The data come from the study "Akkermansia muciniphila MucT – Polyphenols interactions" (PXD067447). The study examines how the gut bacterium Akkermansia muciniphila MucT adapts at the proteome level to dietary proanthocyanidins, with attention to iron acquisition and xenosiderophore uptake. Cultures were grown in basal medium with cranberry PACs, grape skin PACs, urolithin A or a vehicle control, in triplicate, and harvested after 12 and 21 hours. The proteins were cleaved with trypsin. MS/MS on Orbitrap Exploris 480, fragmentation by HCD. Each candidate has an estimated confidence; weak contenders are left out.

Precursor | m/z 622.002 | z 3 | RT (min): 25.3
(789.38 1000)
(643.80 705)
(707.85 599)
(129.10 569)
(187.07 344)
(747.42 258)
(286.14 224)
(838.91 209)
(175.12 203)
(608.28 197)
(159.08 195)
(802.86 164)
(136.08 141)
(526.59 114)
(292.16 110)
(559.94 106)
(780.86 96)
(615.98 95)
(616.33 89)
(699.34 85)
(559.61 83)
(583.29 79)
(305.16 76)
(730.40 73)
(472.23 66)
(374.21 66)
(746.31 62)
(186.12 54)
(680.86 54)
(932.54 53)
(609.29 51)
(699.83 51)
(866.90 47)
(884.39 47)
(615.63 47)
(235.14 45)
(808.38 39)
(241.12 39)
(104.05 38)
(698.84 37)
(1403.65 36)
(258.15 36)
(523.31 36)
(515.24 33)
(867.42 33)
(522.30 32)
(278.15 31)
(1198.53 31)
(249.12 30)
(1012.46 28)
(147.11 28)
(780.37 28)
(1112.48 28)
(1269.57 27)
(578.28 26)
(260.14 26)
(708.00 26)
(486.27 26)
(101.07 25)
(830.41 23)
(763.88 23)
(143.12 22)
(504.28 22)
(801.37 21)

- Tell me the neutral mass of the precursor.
  Result 1862.984 Da; calc: (m/z − 1.00728) × 3.

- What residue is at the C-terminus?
  The residue is arginine (R).

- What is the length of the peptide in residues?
  The peptide has 16 residues.

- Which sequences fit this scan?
  EFKVEADIGKPQIAYR - 0.99

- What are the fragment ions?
  immonium Q: 101.07
immonium Y: 136.08
y1: 175.12
a2: 249.12
y6++: 374.21
b4-H2O: 486.27
b4: 504.28
y4: 522.30
y9++: 523.31
y11++: 616.33
y12++: 680.86
y13++: 730.40
y6: 747.42
b7-H2O: 801.37
y8: 932.54

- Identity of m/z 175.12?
  Identity of m/z 175.12: y1 - the last residue (R), charge 1+.